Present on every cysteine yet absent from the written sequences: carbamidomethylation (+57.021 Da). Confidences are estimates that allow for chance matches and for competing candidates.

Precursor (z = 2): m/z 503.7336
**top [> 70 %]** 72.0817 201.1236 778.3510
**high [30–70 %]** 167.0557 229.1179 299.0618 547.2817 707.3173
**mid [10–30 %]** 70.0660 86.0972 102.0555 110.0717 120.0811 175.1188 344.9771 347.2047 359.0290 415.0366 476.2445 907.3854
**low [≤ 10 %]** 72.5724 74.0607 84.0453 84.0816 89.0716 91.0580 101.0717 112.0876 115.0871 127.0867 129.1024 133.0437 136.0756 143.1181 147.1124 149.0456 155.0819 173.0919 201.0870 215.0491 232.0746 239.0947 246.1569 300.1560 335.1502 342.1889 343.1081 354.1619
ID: VEACAETAR - 99%
Modifications: only the fixed ones | Elemental formula: C39H67N13O16S | Error: -2.3 ppm | Matched intensity: 64%
Assigned peaks: 175.12 y1 +R, 246.16 y2 +A, 347.20 y3 +T, 476.24 y4 +E, 547.28 y5 +A, 707.32 y6 +C, 354.16 y6(2+), 778.35 y7 +A, 907.39 y8 +E, 229.12 b2 +VE, 300.16 b3 +A, 201.12 a2, 155.08 TA-H2O internal, 173.09 TA internal, 201.09 EA internal, 232.07 AC internal, 72.08 imm. V, 74.06 imm. T, 84.05 imm. E-H2O, 102.06 imm. E, 112.09 imm. R-NH3, 133.04 imm. C(cam)

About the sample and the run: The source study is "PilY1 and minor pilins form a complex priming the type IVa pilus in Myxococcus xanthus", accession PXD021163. The sample was taken from Myxococcus xanthus DK 1622. Experimental condition: strain: DK1622 derivative. Proteins were digested with trypsin. Acquisition was done on Q Exactive.